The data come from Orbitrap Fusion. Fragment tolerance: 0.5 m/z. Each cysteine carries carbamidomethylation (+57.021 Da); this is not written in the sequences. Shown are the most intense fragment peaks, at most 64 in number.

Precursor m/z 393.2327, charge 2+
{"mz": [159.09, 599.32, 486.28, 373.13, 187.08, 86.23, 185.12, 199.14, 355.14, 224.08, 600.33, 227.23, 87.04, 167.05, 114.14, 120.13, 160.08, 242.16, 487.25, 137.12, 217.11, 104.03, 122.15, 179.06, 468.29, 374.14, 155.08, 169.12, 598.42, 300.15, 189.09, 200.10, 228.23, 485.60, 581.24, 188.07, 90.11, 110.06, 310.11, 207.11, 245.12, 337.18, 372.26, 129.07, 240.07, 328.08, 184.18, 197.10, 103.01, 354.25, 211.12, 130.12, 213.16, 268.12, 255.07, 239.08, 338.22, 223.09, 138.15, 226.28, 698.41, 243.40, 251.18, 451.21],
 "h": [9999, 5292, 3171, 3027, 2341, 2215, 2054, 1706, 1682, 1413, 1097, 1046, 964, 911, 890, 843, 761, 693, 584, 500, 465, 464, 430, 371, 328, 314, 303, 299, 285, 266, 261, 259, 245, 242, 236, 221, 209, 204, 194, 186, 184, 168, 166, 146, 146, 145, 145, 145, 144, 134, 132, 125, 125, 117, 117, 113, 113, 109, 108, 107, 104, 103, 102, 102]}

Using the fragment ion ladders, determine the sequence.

Precursor at m/z 393.2327 and 2+, hence neutral mass 784.451 Da.

The y-ion series, read from the C-terminus, with a start of 19.018 (water plus a proton):
y? 185.12: +166.10 = a stretch that the mass alone does not identify
y? 242.16: +57.04 = G
y? 373.13: +130.97 = M
y? 486.28: +113.15 = L/I
y? 599.32: +113.04 = L/I
Difference between MH+ and the last y ion: 186.14 = a gap (could be W, or A + D, or E + G, or S + V, in either order)

b ladder, starting at 1.007 for a proton, read from the N-terminus:
b? 187.08: +186.07 = a gap (could be W, or A + D, or E + G, or S + V, in either order)
b? 300.15: +113.07 = L/I

So far the sequence reads <186.07>LLMG<166.10>, with masses in place of the unread parts. Leu and Ile weigh the same, so both are written L.

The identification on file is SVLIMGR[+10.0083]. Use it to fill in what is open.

Gap 186.07 -> SV (186.100)
Gap 166.10 -> R[+10.0083] (166.109)
Peptide mass: 784.450 Da (calculated).

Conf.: very strong
Assignments: 86.23 (Imm-L/I), 104.03 (Imm-M), 159.09 (a2), 167.05 (y1-H2O), 169.12 (b2-H2O), 185.12 (y1), 187.08 (b2), 224.08 (y2-H2O), 242.16 (y2), 300.15 (b3), 355.14 (y3-H2O), 373.13 (y3), 374.14 (y3 iso1), 468.29 (y4-H2O), 486.28 (y4), 487.25 (y4 iso1), 599.32 (y5), 600.33 (y5 iso1)